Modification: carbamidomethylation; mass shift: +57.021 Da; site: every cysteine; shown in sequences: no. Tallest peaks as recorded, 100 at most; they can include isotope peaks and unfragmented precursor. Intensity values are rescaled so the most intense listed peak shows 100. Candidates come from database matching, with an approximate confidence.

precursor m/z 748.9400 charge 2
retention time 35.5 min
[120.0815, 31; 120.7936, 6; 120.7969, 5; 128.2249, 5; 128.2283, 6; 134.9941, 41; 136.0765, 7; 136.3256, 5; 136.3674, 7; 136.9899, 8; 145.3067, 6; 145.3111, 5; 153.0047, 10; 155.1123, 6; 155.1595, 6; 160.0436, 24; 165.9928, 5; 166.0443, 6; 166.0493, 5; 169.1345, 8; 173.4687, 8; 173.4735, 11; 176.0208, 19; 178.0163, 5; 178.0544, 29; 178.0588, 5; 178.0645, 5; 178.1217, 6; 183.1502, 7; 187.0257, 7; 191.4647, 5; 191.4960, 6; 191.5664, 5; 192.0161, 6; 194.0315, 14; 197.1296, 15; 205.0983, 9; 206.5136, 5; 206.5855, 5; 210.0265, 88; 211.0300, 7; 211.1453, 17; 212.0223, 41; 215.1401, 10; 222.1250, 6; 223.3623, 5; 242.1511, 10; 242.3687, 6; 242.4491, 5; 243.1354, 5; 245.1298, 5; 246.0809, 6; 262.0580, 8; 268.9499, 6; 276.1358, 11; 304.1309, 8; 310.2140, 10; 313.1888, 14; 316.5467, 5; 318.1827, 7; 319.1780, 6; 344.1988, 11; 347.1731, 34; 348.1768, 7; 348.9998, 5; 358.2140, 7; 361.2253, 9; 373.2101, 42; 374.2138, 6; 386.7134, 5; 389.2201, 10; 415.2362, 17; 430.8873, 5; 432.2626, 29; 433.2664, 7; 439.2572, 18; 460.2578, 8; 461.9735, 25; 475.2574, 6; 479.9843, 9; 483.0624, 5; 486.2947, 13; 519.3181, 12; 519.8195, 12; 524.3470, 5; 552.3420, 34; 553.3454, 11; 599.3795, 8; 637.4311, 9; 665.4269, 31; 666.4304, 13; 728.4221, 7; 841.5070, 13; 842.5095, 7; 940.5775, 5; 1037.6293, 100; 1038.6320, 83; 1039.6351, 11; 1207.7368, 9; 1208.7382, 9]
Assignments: 120.0815: imm. F, 276.1358: int AFG, 310.2140: int LPV, 318.1827: int FGL, 319.1780: a4, 347.1731: b4, 348.1768: b4 isotope, 373.2101: y3, 374.2138: y3 isotope, 389.2201: int AFGL, 415.2362: int FGLP, 432.2626: a5, 433.2664: a5 isotope, 439.2572: int PVLE, 460.2578: b5, 486.2947: y4, 519.3181: y9++, 519.8195: y9++ isotope, 552.3420: int PVLEL, 553.3454: int PVLEL isotope, 599.3795: y5, 665.4269: int PVLELL, 666.4304: int PVLELL isotope, 728.4221: y6, 841.5070: y7, 842.5095: y7 isotope, 940.5775: y8, 1037.6293: y9, 1038.6320: y9 isotope, 1039.6351: y9 2nd isotope, 1207.7368: y11, 1208.7382: y11 isotope
Interpretation: AAFGLPVLELLPEK
Assignment confidence: secure
Chemical formula: C72H117N15O19
Calculated monoisotopic mass: 1495.8650 Da
Matched intensity: 47%
Bond coverage: 9 of 13
Specificity: one end was not made by the enzyme

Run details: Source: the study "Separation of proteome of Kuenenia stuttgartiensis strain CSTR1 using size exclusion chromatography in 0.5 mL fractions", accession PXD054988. organism=Candidatus Kuenenia stuttgartensis. Sample conditions: run type: fraction series; strain: CSTR1; material: cell extract; extract: size exclusion fraction F3 (0.5 mL); fraction: F3. For digestion, trypsin was used. MS/MS on Orbitrap Fusion, fragmentation by HCD.